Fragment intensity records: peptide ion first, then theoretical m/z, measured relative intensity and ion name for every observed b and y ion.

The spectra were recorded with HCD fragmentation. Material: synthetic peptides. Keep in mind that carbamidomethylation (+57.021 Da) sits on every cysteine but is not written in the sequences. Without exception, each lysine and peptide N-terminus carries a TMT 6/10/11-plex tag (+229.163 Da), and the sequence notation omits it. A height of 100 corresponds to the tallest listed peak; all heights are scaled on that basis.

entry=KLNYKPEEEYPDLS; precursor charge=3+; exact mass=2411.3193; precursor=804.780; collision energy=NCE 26
1097.604/34 (b12++)
1078.458/6 (y9)
991.564/100 (b10++)
910.032/54 (b9++)
845.511/14 (b8++)
780.990/11 (b7++)
667.942/51 (b5++)
594.277/9 (y5)
587.428/3 (b1)
431.214/43 (y4)
407.781/3 (b3++)
219.134/9 (y2)
END

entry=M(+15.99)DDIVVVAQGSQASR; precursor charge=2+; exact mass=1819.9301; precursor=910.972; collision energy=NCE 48
1444.739/2 (y14)
1329.712/7 (y13)
1214.685/17 (y12)
1101.601/6 (y11)
1002.533/12 (y10)
918.480/5 (b6)
903.464/15 (y9)
819.412/16 (b5)
804.396/18 (y8)
733.359/10 (y7)
720.344/14 (b4)
607.260/28 (b3)
605.300/21 (y6)
548.279/11 (y5)
492.233/3 (b2)
461.247/19 (y4)
377.206/4 (b1)
333.188/22 (y3)
262.151/23 (y2)
175.119/100 (y1)
END

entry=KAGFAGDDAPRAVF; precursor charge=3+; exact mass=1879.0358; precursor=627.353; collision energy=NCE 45
1293.622/4 (y13)
1222.585/3 (y12)
1220.668/5 (b8)
1105.641/2 (b7)
1018.495/7 (y10)
947.458/6 (y9)
775.410/20 (y7)
715.487/3 (b3)
694.882/4 (b10++)
660.383/69 (y6)
658.465/2 (b2)
646.356/25 (b9++)
610.837/100 (b8++)
589.346/21 (y5)
587.428/5 (b1)
553.324/30 (b7++)
495.810/9 (b6++)
492.293/4 (y4)
467.300/16 (b5++)
431.781/18 (b4++)
358.247/26 (b3++)
329.736/12 (b2++)
294.218/12 (b1++)
265.155/2 (y2)
166.086/12 (y1)
END